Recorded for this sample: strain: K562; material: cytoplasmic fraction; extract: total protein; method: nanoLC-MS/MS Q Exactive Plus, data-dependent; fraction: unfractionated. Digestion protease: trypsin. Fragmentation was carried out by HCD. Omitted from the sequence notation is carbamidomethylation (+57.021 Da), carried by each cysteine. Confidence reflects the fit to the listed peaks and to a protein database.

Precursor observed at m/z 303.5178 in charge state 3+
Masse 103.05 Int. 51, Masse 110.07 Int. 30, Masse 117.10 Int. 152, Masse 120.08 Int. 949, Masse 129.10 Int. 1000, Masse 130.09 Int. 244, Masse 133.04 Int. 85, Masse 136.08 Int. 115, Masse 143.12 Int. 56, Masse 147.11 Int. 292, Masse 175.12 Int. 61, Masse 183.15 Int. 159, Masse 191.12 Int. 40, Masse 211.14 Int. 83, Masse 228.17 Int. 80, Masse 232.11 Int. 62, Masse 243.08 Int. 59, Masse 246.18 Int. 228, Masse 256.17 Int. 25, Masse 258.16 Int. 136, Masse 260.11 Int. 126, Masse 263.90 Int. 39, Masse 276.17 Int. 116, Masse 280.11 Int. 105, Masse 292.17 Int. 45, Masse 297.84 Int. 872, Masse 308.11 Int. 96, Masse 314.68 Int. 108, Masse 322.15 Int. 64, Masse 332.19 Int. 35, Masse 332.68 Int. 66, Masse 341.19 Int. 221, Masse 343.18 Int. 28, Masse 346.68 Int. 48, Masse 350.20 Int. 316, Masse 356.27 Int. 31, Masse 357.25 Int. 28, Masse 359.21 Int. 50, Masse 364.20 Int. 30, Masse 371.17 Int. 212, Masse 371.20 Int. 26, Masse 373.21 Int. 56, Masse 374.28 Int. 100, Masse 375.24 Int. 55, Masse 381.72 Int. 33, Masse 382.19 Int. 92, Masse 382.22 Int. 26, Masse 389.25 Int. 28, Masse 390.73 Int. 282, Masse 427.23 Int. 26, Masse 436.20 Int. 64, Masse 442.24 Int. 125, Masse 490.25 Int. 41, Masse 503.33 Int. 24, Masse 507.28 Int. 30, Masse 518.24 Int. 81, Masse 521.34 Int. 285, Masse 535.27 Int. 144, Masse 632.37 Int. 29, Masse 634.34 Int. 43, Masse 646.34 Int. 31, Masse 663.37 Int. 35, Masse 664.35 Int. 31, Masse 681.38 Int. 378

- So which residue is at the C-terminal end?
  Lysine, symbol K.

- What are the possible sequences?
  KVCFKVK - 99%

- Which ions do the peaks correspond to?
  y1 = 147.11 | y2 = 246.18 | y3 = 374.28 | y4 = 521.34 | y5 = 681.38 | y5²⁺ = 341.19 | y6²⁺ = 390.73 | b2 = 228.17 | b4 = 535.27 | b5 = 663.37 | b5²⁺ = 332.19 | b6²⁺ = 381.72 | y1-H2O = 129.10 | y1-NH3 = 130.09 | y3-H2O = 356.27 | y3-NH3 = 357.25 | y4-H2O = 503.33 | y5-NH3 = 664.35 | y5-NH3²⁺ = 332.68 | b2-NH3 = 211.14 | b3-NH3 = 371.17 | b4-NH3 = 518.24 | b5-NH3 = 646.34 | b6-NH3²⁺ = 373.21 | a4 = 507.28 | prec-NH3³⁺ = 297.84 | internal VC-CO = 232.11 | internal VC = 260.11 | internal FK = 276.17 | internal CF-CO = 280.11 | internal CF = 308.11 | internal FKV = 375.24 | internal CFK = 436.20 | imm. F = 120.08 | imm. C(cam) = 133.04

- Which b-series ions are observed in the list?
  b2, b4, b5 and b6.